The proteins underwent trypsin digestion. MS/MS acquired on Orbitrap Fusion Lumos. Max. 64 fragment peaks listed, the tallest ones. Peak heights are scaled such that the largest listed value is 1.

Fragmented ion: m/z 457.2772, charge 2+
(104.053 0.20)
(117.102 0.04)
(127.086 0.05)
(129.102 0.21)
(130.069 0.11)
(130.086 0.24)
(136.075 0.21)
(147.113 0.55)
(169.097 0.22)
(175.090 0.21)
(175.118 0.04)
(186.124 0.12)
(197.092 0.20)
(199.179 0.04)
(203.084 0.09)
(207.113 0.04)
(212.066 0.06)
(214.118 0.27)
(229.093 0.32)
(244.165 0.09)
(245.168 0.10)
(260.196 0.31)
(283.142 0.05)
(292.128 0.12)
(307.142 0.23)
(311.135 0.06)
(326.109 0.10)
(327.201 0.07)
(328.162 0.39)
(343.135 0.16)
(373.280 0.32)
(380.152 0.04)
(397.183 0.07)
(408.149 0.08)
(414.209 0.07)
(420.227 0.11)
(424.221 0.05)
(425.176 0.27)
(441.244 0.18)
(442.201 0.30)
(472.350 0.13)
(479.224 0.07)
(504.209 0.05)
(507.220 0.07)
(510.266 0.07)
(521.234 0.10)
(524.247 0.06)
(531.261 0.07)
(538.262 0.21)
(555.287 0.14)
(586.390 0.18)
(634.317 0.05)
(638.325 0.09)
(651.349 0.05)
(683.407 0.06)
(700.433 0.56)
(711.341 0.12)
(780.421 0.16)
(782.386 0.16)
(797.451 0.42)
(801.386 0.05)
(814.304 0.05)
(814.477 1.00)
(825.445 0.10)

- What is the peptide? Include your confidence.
  - VNNNVLIK	99%

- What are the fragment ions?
  814.477 -> y7 | 700.433 -> y6 | 147.113 -> y1 | 797.451 -> y7-17 | 328.162 -> b3 | 229.093 -> internal NN | 373.280 -> y3 | 260.196 -> y2 | 442.201 -> b4 | 214.118 -> b2 | 425.176 -> b4-17 | 130.086 -> y1-17 | 129.102 -> y1-18 | 197.092 -> b2-17 | 441.244 -> internal NNVL | 586.390 -> y5 | 343.135 -> internal NNN | 472.350 -> y4 | 186.124 -> a2 | 327.201 -> internal NVL | 414.209 -> a4 | 524.247 -> b5-17 | 311.135 -> b3-17 | 683.407 -> y6-17

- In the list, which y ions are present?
  y1, y2, y3, y4, y5, y6 and y7.

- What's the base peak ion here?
  m/z 814.477: y7, the last 7 residues (NNNVLIK), charge 1+.

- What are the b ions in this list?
  b2, b3 and b4.

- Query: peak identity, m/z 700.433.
  m/z 700.433 = y6; the last 6 residues (NNVLIK), charge 1+.